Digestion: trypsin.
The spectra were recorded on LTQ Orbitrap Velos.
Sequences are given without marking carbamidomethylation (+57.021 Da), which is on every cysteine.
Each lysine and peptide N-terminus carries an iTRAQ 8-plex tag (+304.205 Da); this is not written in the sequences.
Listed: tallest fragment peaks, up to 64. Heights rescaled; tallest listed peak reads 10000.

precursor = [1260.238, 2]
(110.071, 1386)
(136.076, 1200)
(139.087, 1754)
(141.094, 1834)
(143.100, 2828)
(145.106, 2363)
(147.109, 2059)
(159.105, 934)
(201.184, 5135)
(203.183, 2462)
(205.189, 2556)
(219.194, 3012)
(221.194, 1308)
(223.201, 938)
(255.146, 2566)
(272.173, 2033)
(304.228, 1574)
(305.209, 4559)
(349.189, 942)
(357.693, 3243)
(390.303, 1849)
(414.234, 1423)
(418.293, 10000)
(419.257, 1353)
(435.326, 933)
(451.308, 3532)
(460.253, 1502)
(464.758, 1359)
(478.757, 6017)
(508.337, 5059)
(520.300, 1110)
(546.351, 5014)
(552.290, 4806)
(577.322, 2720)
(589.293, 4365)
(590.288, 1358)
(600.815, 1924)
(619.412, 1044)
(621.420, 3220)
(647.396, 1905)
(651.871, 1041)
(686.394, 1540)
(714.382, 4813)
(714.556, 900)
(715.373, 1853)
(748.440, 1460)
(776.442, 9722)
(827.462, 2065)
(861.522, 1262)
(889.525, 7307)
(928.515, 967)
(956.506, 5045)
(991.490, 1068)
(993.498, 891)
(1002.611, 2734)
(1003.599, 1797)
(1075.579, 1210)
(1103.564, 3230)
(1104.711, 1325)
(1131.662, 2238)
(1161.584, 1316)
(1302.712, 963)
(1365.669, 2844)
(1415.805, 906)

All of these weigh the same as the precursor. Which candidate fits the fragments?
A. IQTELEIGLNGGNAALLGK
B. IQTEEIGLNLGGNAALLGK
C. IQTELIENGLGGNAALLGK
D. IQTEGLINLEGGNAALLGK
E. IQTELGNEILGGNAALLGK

Option C, IQTELIENGLGGNAALLGK. The b and y ions that match come to 9 for A, 9 for B, 11 for C, 7 for D and 9 for E.

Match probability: 99%
Fragment ions: 451.308: y1, 508.337: y2, 621.420: y3, 418.293: b1, 546.351: b2, 647.396: b3, 776.442: b4, 889.525: b5, 1002.611: b6, 1131.662: b7, 1302.712: b9, 1415.805: b10, 686.394: y12-NH3++, 928.515: y16-NH3++, 390.303: a1, 619.412: a3, 305.209: tag ion